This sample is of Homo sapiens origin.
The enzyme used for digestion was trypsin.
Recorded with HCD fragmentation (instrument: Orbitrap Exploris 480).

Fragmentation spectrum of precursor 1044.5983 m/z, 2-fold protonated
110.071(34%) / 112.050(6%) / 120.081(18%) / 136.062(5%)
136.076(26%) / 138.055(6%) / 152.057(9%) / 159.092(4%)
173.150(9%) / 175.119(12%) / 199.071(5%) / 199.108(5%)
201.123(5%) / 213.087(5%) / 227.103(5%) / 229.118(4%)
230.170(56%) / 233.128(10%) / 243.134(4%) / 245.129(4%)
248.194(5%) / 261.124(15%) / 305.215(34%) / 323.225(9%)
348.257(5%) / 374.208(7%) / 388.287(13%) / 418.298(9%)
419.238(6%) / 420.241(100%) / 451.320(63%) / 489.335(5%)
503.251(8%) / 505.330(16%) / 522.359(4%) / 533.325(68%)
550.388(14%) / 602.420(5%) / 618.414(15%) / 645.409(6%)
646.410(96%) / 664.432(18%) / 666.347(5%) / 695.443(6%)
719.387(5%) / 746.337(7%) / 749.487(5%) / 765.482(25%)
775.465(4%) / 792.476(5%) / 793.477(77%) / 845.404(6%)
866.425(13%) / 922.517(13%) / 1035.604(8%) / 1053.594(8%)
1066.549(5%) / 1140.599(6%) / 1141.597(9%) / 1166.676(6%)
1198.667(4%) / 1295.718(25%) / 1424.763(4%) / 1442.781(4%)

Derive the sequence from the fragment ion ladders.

Precursor (2+) at m/z 1044.5983: neutral mass 2087.182 Da.

y-ion series, C-terminus onward, starting at 19.018 (water plus a proton):
y1 451.320: +432.302 = K(+304.21)
y2 550.388: +99.068 = V
y3 664.432: +114.044 = N
y5 922.517: +258.085 = possibly E + E
y6 1035.604: +113.087 = L/I
y7 1198.667: +163.063 = Y
y9 1442.781: +244.114 = a gap, perhaps F + P, or L/I + M
The gap from the last y ion to the whole peptide (MH+) is 645.41, which corresponds to a stretch that the mass alone does not identify

Here is the b series, read from the N-terminus and starting from a proton (1.007):
b1 420.241: +419.234 = D with the terminal +304.21
b2 533.325: +113.084 = L/I
b3 646.410: +113.085 = L/I
b4 793.477: +147.067 = F
b6 1053.594: +260.117 = a gap, perhaps L/I + M(+15.99), or P + Y
b7 1166.676: +113.082 = L/I
b8 1295.718: +129.042 = E
b9 1424.763: +129.045 = E
What remains between the final b ion and the whole peptide (MH+, less water)? 645.42 = a stretch that the mass alone does not identify

Given the precursor mass, the b ion at 793.477 and the y ion at 1198.667 break bonds that are 97.05 apart: P

The peptide that matches is [TMTpro]-DILFPYIEENVK[TMTpro], with a calculated mass of 2087.180 Da. The steps do not tell L from I, so the letters chosen there are not shown by the ladders.

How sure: very high, 99%
What each peak is: imm. F = 120.081 | imm. Y = 136.076 | internal PY-CO = 233.128 | internal IE = 243.134 | internal FP = 245.129 | internal PY = 261.124 | tag ion = 305.215 | internal PYI = 374.208 | b(1) = 420.241 | y(1) = 451.320 | internal PYIE = 503.251 | a(2) = 505.330 | b(2) = 533.325 | y(2) = 550.388 | a(3) = 618.414 | b(3) = 646.410 | y(3) = 664.432 | internal PYIEEN = 746.337 | a(4) = 765.482 | b(4)-H2O = 775.465 | b(4) = 793.477 | y(5) = 922.517 | y(6) = 1035.604 | b(6) = 1053.594 | b(7) = 1166.676 | y(7) = 1198.667 | b(8) = 1295.718 | b(9) = 1424.763 | y(9) = 1442.781